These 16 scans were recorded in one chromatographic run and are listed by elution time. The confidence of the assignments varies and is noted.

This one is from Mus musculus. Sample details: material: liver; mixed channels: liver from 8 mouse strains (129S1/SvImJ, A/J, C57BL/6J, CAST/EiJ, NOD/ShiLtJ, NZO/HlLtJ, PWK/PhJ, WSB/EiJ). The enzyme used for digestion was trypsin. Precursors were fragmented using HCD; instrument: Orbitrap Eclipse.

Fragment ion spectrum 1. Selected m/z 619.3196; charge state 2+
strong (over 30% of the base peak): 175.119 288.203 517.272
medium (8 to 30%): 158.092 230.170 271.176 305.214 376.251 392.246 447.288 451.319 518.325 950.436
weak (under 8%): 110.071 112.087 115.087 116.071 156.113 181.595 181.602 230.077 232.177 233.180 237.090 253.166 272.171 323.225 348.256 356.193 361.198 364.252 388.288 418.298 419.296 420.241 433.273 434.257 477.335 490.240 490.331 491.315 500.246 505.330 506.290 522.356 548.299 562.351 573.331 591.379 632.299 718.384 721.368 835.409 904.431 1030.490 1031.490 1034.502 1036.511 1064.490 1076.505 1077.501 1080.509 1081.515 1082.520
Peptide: [+304.2071]-SVS[+27.9949]DNDIR (very likely)
Formula: C44[13C]7H85N13[15N]2O20
Monoisotopic mass: 1236.6271 Da
Error: -2.0 ppm
From protein: Transitional endoplasmic reticulum ATPase (Vcp, Q01853)
Fragment ions: 112.087 is imm R-NH3, 158.092 is y1-NH3, 175.119 is y1, 230.077 is DN internal, 271.176 is y2-NH3, 288.203 is y2, 305.214 is cleaved tag, 364.252 is a1, 392.246 is b1, 491.315 is b2, 500.246 is y4-NH3, 517.272 is y4, 632.299 is y5, 721.368 is b4, 835.409 is b5, 950.436 is b6

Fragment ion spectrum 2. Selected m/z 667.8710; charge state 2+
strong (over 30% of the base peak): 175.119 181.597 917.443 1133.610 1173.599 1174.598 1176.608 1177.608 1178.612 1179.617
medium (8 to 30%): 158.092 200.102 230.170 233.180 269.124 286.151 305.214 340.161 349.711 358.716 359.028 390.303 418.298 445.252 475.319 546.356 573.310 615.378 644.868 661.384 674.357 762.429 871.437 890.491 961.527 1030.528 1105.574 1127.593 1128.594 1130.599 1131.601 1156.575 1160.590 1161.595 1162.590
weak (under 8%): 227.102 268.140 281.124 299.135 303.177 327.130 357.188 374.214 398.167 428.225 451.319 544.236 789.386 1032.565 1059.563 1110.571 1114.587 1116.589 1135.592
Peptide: [+304.2071]-IGAS[+27.9949]TQAAQR (very likely)
Formula: C49[13C]7H96N16[15N]2O19
Monoisotopic mass: 1333.7275 Da
Error: -0.0 ppm
From protein: Carboxylesterase 1D (Ces1d, Q8VCT4)
Fragment ions: 158.092 is y1-NH3, 175.119 is y1, 286.151 is y2-NH3, 303.177 is y2, 305.214 is cleaved tag, 357.188 is y3-NH3, 374.214 is y3, 390.303 is a1, 418.298 is b1, 428.225 is y4-NH3, 445.252 is y4, 475.319 is b2, 546.356 is b3, 573.310 is y5, 661.384 is b4, 674.357 is y6, 762.429 is b5, 789.386 is y7, 890.491 is b6, 917.443 is y9, 961.527 is b7, 1032.565 is b8

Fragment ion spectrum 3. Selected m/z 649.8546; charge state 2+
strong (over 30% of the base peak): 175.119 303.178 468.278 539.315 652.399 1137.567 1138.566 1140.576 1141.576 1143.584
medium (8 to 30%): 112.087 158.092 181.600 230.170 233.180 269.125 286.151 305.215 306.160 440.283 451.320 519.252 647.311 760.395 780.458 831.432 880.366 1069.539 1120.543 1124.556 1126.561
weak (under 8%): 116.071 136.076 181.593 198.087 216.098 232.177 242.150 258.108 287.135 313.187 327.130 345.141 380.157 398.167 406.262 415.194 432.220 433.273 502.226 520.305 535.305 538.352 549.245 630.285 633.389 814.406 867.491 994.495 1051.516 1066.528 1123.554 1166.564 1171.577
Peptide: [+304.2071]-YALQSQ[+0.9840]QR (toss-up); alternatively [+304.2071]-YALQSQQ[+0.9840]R (toss-up)
These differ only in where the modification sits.
From protein: 3-ketoacyl-CoA thiolase, mitochondrial (Acaa2, Q8BWT1)
Fragment ions for the first candidate: 112.087 is imm R-NH3, 136.076 is imm Y, 158.092 is y1-NH3, 175.119 is y1, 286.151 is y2-NH3, 303.178 is y2, 305.215 is cleaved tag, 313.187 is ALQ internal, 327.130 is QSQ[+0.9840]-H2O internal, 345.141 is QSQ[+0.9840] internal, 415.194 is y3-NH3, 432.220 is y3, 440.283 is a1, 468.278 is b1, 502.226 is y4-NH3, 519.252 is y4, 539.315 is b2, 630.285 is y5-NH3, 647.311 is y5, 652.399 is b3, 760.395 is y6, 780.458 is b4, 814.406 is y7-NH3, 831.432 is y7, 867.491 is b5

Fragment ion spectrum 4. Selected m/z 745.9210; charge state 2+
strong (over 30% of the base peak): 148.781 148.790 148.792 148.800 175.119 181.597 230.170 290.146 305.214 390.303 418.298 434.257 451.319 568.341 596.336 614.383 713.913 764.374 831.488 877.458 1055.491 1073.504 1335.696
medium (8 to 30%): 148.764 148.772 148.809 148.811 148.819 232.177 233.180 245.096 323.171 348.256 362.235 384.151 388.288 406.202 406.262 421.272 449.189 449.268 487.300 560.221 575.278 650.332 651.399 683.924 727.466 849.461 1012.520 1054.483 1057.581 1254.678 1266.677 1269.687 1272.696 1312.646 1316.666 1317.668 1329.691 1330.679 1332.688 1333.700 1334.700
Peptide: [+304.2071]-ETS[+27.9949]NLYK[+304.2071] (toss-up); alternatively [+304.2071]-ET[+27.9949]SNLYK[+304.2071] (toss-up)
These differ only in where the modification sits.
From protein: Protein NipSnap homolog 1 (Nipsnap1, O55125)
Fragment ions for the first candidate: 305.214 is cleaved tag, 406.262 is a1, 434.257 is b1, 451.319 is y1, 614.383 is y2, 650.332 is b3, 727.466 is y3, 764.374 is b4, 849.461 is a5, 877.458 is b5, 1057.581 is y6

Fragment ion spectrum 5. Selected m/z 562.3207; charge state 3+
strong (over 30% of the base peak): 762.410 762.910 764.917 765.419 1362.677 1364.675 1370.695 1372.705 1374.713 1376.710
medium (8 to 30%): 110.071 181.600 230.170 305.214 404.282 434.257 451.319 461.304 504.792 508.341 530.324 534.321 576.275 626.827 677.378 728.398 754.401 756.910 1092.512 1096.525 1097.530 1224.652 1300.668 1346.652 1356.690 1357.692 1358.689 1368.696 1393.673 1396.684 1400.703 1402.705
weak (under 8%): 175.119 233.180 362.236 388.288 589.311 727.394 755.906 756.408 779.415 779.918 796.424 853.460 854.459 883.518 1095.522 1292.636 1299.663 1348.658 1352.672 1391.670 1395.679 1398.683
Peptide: [+304.2071]-GVSEIVHEGK[+304.2071] plus a sodium ion in place of a proton (+21.982 Da), site not determined (toss-up)
Fragment ions: 110.071 is imm H, 305.214 is cleaved tag, 362.236 is b1, 451.319 is y1, 461.304 is b2, 504.792 is y6++, 508.341 is y2, 530.324 is b3-H2O, 589.311 is b8++, 677.378 is b4, 796.424 is y4, 1224.652 is y8

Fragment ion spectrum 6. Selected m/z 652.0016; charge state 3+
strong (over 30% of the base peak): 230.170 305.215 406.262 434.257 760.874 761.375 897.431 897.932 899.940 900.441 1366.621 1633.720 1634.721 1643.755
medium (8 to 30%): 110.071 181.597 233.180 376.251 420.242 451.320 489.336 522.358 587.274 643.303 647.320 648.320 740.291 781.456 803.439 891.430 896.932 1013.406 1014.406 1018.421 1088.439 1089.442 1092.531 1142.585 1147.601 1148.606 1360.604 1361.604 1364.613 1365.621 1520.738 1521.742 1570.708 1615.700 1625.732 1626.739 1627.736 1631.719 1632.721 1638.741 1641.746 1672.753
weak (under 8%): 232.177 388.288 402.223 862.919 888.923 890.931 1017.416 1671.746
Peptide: [+304.2071]-EPMTVSSDQMAK[+304.2071] + a sodium ion in place of a proton (+21.982 Da) (site open) (long shot)
Fragment ions: 305.215 is cleaved tag, 406.262 is a1, 434.257 is b1, 451.320 is y1, 522.358 is y2, 760.874 is y11++, 761.375 is y11++ iso1, 781.456 is y4, 1092.531 is y7, 1520.738 is y11, 1521.742 is y11 iso1

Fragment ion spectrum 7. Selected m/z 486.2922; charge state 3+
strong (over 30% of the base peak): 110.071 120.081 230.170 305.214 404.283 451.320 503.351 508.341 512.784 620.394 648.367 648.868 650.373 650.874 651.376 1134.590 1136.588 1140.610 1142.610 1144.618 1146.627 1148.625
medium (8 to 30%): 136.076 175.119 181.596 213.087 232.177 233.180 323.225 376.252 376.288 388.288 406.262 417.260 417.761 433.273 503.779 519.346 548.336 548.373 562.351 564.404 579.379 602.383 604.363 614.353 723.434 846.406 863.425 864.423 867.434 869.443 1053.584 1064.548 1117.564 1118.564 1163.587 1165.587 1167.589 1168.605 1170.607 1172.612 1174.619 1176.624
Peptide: not identified

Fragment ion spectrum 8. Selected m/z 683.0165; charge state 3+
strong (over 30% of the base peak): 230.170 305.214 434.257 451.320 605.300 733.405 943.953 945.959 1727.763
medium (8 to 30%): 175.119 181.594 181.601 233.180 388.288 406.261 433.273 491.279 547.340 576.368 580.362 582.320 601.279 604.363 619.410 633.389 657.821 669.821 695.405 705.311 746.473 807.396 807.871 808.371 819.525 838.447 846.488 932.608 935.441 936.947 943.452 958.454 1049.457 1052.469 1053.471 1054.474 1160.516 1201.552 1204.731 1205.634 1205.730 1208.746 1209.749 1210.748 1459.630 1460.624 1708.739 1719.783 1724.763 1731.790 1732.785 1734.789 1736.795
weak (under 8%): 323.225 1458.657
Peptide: [+304.2071]-EGLELPEDEEEK[+304.2071] + a sodium ion in place of a proton (+21.982 Da) (site open) (very likely)
Fragment ions: 305.214 is cleaved tag, 406.261 is a1, 434.257 is b1, 451.320 is y1, 491.279 is b2, 576.368 is a3, 580.362 is y2, 601.279 is y7++, 604.363 is b3, 657.821 is y8++, 733.405 is b4, 807.396 is y11++, 846.488 is b5, 1201.552 is y7

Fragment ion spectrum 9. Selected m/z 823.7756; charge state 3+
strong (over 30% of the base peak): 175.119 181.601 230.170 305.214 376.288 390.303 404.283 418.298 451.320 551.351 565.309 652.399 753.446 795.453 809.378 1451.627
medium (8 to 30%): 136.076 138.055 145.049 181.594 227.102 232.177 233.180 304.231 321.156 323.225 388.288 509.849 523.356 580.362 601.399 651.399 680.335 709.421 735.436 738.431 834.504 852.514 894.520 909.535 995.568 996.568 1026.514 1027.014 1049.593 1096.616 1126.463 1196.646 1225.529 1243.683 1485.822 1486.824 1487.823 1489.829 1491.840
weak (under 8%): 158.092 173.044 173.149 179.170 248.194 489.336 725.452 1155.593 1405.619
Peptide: [+304.2071]-LPAK[+304.2071]PEVS[+27.9949]SDEDVQYR (toss-up); alternatively [+304.2071]-LPAK[+304.2071]PEVSS[+27.9949]DEDVQYR (toss-up)
These differ only in where the modification sits.
From protein: Trifunctional enzyme subunit alpha, mitochondrial (Hadha, Q8BMS1)
Fragment ions for the first candidate: 136.076 is imm Y, 158.092 is y1-NH3, 175.119 is y1, 305.214 is cleaved tag, 321.156 is y2-NH3, 390.303 is a1, 418.298 is b1, 509.849 is b4++, 565.309 is y4, 601.399 is PAK[+304.2071] internal, 680.335 is y5, 809.378 is y6, 1026.514 is y15++, 1027.014 is y15++ iso1, 1126.463 is y9, 1225.529 is y10, 1451.627 is y12

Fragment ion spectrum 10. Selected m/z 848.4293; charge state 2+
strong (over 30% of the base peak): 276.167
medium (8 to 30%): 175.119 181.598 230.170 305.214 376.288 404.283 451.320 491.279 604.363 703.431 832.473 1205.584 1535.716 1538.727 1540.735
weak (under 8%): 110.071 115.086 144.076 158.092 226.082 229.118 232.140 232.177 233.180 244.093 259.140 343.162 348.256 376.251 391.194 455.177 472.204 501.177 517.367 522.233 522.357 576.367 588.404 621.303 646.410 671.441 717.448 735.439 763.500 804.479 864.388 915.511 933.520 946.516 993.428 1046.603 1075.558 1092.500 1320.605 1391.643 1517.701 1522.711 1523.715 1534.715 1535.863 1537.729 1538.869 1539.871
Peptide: [+304.2071]-ADIVENQ[+0.9840]VMDTR (very likely)
Formula: C64[13C]7H119N17[15N]2O26S
Monoisotopic mass: 1694.8470 Da
Error: -1.7 ppm
From protein: Glutathione S-transferase Mu 1 (Gstm1, P10649)
Fragment ions: 158.092 is y1-NH3, 175.119 is y1, 226.082 is EN-H2O internal, 229.118 is DI internal, 244.093 is EN internal, 259.140 is y2-NH3, 276.167 is y2, 305.214 is cleaved tag, 343.162 is VEN internal, 348.256 is a1, 376.251 is b1, 391.194 is y3, 472.204 is VENQ[+0.9840] internal, 491.279 is b2, 522.233 is y4, 576.367 is a3, 604.363 is b3, 621.303 is y5, 703.431 is b4, 804.479 is a5, 832.473 is b5, 864.388 is y7, 946.516 is b6, 993.428 is y8, 1075.558 is b7, 1092.500 is y9, 1205.584 is y10, 1320.605 is y11

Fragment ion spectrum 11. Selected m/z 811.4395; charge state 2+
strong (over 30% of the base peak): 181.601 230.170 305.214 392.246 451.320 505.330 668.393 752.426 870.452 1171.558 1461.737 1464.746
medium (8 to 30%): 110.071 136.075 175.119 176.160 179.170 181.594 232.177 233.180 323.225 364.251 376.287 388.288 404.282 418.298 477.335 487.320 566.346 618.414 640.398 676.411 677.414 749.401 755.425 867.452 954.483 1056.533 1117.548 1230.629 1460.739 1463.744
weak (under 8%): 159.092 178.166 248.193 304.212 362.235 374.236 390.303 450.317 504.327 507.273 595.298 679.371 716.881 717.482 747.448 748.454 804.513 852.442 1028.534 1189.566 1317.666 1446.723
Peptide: [+304.2071]-SLYSDWDK[+304.2071] (near certain)
Formula: C62[13C]14H114N12[15N]4O22
Monoisotopic mass: 1620.8645 Da
Error: -0.0 ppm
From protein: Selenium-binding protein 2 (Selenbp2, Q63836)
Fragment ions: 136.075 is imm Y, 159.092 is imm W, 305.214 is cleaved tag, 364.251 is a1, 392.246 is b1, 451.320 is y1, 477.335 is a2, 487.320 is b2-H2O, 505.330 is b2, 566.346 is y2, 640.398 is a3, 668.393 is b3, 752.426 is y3, 755.425 is b4, 852.442 is b5-H2O, 867.452 is y4, 870.452 is b5, 954.483 is y5, 1028.534 is a6, 1056.533 is b6, 1117.548 is y6, 1171.558 is b7, 1230.629 is y7

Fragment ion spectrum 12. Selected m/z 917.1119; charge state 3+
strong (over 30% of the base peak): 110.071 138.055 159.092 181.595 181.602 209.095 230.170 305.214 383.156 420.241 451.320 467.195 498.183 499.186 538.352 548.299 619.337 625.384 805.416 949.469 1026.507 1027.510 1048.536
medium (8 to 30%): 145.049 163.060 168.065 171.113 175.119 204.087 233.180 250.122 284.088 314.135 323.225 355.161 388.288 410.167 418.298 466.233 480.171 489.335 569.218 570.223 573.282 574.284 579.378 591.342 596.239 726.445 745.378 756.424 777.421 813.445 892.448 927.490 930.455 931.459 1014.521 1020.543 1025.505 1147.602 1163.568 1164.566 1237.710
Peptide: [+304.2071]-DQAWSGVVGGPTDC[+57.0215]SNGMSSK[+304.2071] via the M+1 peak (near certain)
Formula: C102[13C]14H184N28[15N]4O40S2
Monoisotopic mass: 2747.3140 Da
From protein: Cystathionine beta-synthase (Cbs, Q91WT9)
Fragment ions: 159.092 is imm W, 305.214 is cleaved tag, 314.135 is PTD internal, 420.241 is b1, 451.320 is y1, 538.352 is y2, 548.299 is b2, 591.342 is a3, 619.337 is b3, 625.384 is y3, 756.424 is y4, 777.421 is a4, 805.416 is b4, 813.445 is y5, 892.448 is b5, 927.490 is y6, 931.459 is b6-H2O, 949.469 is b6, 1014.521 is y7, 1020.543 is a7, 1048.536 is b7, 1147.602 is b8

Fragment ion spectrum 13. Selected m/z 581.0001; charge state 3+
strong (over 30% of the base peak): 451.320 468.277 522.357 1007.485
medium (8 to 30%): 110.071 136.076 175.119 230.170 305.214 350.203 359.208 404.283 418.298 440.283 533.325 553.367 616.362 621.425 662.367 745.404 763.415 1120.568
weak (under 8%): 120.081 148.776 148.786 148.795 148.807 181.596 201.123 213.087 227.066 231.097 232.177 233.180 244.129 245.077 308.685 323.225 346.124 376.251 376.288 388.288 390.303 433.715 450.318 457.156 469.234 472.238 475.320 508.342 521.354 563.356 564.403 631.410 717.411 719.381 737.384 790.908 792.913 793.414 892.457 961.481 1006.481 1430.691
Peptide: [+304.2071]-VET[+27.9949]TEDLVAK[+304.2071] (likely); alternatively [+304.2071]-VETT[+27.9949]EDLVAK[+304.2071] (long shot)
These differ only in where the modification sits.
From protein: Electron transfer flavoprotein subunit beta (Etfb, Q9DCW4)
Fragment ions for the first candidate: 213.087 is T[+27.9949]T-H2O internal, 227.066 is ED-H2O internal, 231.097 is T[+27.9949]T internal, 245.077 is ED internal, 305.214 is cleaved tag, 346.124 is TED internal, 376.288 is a1, 404.283 is b1, 451.320 is y1, 522.357 is y2, 533.325 is b2, 621.425 is y3, 662.367 is b3, 745.404 is b4-H2O, 763.415 is b4, 892.457 is b5, 1007.485 is b6, 1120.568 is b7

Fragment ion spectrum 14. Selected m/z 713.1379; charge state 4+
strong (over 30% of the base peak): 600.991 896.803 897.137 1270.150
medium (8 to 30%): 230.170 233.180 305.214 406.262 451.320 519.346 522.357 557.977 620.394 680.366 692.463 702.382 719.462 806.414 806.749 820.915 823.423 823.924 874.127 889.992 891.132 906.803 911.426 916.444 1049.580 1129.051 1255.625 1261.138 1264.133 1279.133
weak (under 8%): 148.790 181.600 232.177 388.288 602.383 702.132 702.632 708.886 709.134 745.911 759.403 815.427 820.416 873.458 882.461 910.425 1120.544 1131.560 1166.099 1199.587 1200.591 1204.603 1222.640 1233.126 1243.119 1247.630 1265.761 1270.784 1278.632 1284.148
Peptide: no peptide assigned

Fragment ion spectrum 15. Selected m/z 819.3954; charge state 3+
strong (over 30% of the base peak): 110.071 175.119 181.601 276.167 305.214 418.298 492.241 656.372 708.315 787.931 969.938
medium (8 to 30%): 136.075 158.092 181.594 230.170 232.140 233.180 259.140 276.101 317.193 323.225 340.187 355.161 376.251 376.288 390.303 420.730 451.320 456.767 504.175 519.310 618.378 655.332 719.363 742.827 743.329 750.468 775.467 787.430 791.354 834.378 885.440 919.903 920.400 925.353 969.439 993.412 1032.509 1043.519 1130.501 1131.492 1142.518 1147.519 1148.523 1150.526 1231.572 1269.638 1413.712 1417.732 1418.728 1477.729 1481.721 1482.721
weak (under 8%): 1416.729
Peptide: [+304.2071]-VDVPAADLSDQVPDTDSETR and a sodium ion in place of a proton (+21.982 Da), position not fixed by the fragments (toss-up)
Fragment ions: 158.092 is y1-NH3, 175.119 is y1, 259.140 is y2-NH3, 276.167 is y2, 305.214 is cleaved tag, 355.161 is PAAD internal, 376.288 is a1, 492.241 is y4, 519.310 is b2, 618.378 is b3, 708.315 is y6, 742.827 is y13++, 743.329 is y13++ iso1, 919.903 is y17++, 920.400 is y8, 969.439 is y18++, 969.938 is y18++ iso1, 1130.501 is y10-NH3, 1147.519 is y10

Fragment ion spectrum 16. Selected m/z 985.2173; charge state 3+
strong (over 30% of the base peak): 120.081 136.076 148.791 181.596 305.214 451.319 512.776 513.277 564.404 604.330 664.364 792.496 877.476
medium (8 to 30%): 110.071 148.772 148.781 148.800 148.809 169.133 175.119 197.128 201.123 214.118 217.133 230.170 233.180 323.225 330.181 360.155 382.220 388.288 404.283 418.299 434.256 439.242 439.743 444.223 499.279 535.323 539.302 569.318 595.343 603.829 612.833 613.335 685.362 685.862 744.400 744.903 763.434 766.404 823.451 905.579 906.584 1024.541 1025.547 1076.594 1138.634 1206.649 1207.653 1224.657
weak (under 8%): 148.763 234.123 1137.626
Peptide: [+304.2071]-VMEVNFLSYVVMSTAALPMLK[+304.2071] via the M+2 peak (near certain)
Formula: C123[13C]14H225N25[15N]4O35S3
Monoisotopic mass: 2950.6231 Da
From protein: 11-beta-hydroxysteroid dehydrogenase 1 (Hsd11b1, P50172)
Fragment ions: 120.081 is imm F, 136.076 is imm Y, 201.123 is LS internal, 214.118 is VN internal, 305.214 is cleaved tag, 330.181 is VVM internal, 404.283 is b1, 451.319 is y1, 535.323 is b2, 564.404 is y2, 664.364 is b3, 763.434 is b4, 792.496 is y4, 877.476 is b5, 905.579 is y5, 906.584 is y5 iso1, 1024.541 is b6, 1025.547 is b6 iso1, 1137.626 is b7, 1138.634 is b7 iso1, 1206.649 is b8-H2O, 1207.653 is b8-H2O iso1, 1224.657 is b8